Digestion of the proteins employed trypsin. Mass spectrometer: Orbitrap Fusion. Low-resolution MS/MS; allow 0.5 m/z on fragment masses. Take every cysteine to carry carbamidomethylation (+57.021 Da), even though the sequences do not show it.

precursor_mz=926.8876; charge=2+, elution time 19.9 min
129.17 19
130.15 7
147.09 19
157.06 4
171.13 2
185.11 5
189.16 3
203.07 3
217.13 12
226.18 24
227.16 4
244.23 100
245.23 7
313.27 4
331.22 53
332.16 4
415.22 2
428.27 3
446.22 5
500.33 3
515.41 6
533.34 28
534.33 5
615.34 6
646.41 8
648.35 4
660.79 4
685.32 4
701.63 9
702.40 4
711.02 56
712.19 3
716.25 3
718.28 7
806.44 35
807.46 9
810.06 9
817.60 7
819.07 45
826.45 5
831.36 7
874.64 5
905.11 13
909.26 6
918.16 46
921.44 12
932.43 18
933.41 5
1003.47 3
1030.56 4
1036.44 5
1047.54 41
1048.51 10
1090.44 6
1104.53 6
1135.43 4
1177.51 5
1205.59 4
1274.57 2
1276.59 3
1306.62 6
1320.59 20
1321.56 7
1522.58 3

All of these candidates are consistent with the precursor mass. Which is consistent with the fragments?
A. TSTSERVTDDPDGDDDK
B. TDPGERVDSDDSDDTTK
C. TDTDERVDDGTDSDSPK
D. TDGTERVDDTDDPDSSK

C, i.e. TDTDERVDDGTDSDSPK.

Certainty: 99%
Labelled peaks: y1-H2O 129.17 | y1 147.09 | a2 189.16 | b2 217.13 | y2-H2O 226.18 | y2 244.23 | y3-H2O 313.27 | y3 331.22 | b4-H2O 415.22 | y4-H2O 428.27 | y4 446.22 | y5 533.34 | y12²⁺ 646.41 | y6 648.35 | y13²⁺ 711.02 | b6 718.28 | y8 806.44 | y8+i 807.46 | y15-H2O²⁺ 810.06 | y15²⁺ 819.07 | prec-H2O²⁺ 918.16 | y9 921.44 | b8 932.43 | b8+i 933.41 | b9-NH3 1030.56 | y10 1036.44 | b9 1047.54 | b9+i 1048.51 | b10 1104.53 | y11 1135.43 | a11 1177.51 | b11 1205.59 | y12-NH3 1274.57 | b12 1320.59 | b12+i 1321.56 | b14 1522.58